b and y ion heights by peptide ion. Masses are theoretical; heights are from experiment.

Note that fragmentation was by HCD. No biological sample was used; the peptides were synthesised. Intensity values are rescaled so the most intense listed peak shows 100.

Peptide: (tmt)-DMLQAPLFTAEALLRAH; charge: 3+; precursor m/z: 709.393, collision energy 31
156.077	19	y(1)
227.114	10	y(2)
383.215	9	y(3)
491.277	9	y(9)^2
496.299	24	y(4)
564.812	8	y(10)^2
589.322	16	b(3)
609.383	21	y(5)
669.880	21	y(12)^2
680.420	34	y(6)
717.380	37	b(4)
788.417	100	b(5)
809.463	34	y(7)
880.500	31	y(8)
950.532	19	b(15)^2
981.548	39	y(9)
986.050	15	b(16)^2
998.554	38	b(7)
1128.616	14	y(10)
1145.623	9	b(8)

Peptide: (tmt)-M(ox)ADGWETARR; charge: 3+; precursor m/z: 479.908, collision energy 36
175.119	37	y(1)
201.632	3	y(3)^2
252.156	28	y(4)^2
316.677	5	y(5)^2
377.206	3	b(1)
402.257	4	y(3)
409.717	4	y(6)^2
438.228	100	y(7)^2
448.243	3	b(2)
495.741	4	y(8)^2
503.305	10	y(4)
531.260	25	y(9)^2
563.270	7	b(3)
620.291	10	b(4)
632.347	7	y(5)
806.370	3	b(5)
875.448	1	y(7)
1061.512	2	y(9)

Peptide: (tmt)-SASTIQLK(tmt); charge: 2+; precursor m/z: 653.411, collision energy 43
317.202	66	b(1)
376.276	100	y(1)
388.239	49	b(2)
475.271	62	b(3)
489.360	55	y(2)
576.319	100	b(4)
617.418	50	y(3)
689.403	58	b(5)
730.502	19	y(4)
817.462	60	b(6)
831.550	9	y(5)
918.582	11	y(6)
930.546	14	b(7)
989.619	8	y(7)

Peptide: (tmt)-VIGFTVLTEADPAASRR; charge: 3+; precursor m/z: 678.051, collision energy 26
175.119	1	y(1)
329.193	100	y(6)^2
422.225	2	y(8)^2
657.379	2	y(6)
846.529	2	b(6)
852.457	1	y(16)^2
929.517	1	b(16)^2
1375.767	9	b(11)

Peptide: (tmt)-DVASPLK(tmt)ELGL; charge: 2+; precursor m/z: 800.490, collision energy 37
345.197	58	b(1)
444.266	30	b(2)
515.303	38	b(3)
585.368	43	b(7)^2
602.335	48	b(4)
649.890	100	b(8)^2
706.432	45	b(9)^2
734.942	27	b(10)^2
788.508	17	y(5)
812.472	18	b(6)
998.645	56	y(7)
1085.677	33	y(8)
1156.714	29	y(9)
1255.782	25	y(10)

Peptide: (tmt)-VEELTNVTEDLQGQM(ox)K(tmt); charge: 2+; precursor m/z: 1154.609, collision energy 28
329.239	55	b(1)
376.276	53	y(1)
458.281	49	b(2)
523.311	35	y(2)
587.324	73	b(3)
651.370	10	y(3)
700.408	84	b(4)
708.391	65	y(4)
801.456	55	b(5)
836.450	31	y(5)
915.498	51	b(6)
949.534	82	y(6)
1014.567	100	b(7)
1064.561	35	y(7)
1115.615	31	b(8)
1193.603	16	y(8)
1244.657	27	b(9)
1294.651	47	y(9)
1359.684	57	b(10)
1393.719	8	y(10)
1472.768	10	b(11)
1507.762	10	y(11)
1600.827	12	b(12)
1608.810	12	y(12)
1657.848	6	b(13)

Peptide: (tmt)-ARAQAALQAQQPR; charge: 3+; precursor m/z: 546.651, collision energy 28
175.119	11	y(1)
229.158	14	b(2)^2
264.676	11	b(3)^2
272.172	32	y(2)
328.706	14	b(4)^2
364.224	14	b(5)^2
399.743	46	b(6)^2
400.230	18	y(3)
456.285	54	b(7)^2
520.314	100	b(8)^2
528.289	29	y(4)
555.833	64	b(9)^2
599.326	75	y(5)
619.862	71	b(10)^2
683.891	71	b(11)^2
727.385	75	y(6)
798.478	14	b(6)
840.469	46	y(7)
911.506	29	y(8)
982.543	14	y(9)
1039.621	7	b(8)
1110.601	11	y(10)
1181.639	7	y(11)
1238.717	11	b(10)

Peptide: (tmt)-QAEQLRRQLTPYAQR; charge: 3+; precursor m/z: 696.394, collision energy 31
175.119	100	y(1)
358.229	18	b(1)
429.266	10	b(2)
478.280	16	b(6)^2
556.330	36	b(7)^2
558.308	47	b(3)
566.815	33	y(9)^2
620.360	12	b(8)^2
634.331	22	y(5)
644.865	7	y(10)^2
676.902	14	b(9)^2
686.367	12	b(4)
727.425	7	b(10)^2
735.378	12	y(6)
765.437	42	y(12)^2
848.462	8	y(7)
857.484	12	b(12)^2
865.476	15	y(14)^2
893.002	10	b(13)^2
955.552	8	b(6)
957.031	81	b(14)^2
976.521	15	y(8)

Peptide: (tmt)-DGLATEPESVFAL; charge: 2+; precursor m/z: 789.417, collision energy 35
132.102	3	y(1)
203.139	6	y(2)
345.197	3	b(1)
350.207	3	y(3)
515.303	8	b(3)
586.340	13	b(4)
687.387	13	b(5)
816.430	100	b(6)
1042.525	7	b(8)
1129.557	13	b(9)
1228.626	8	b(10)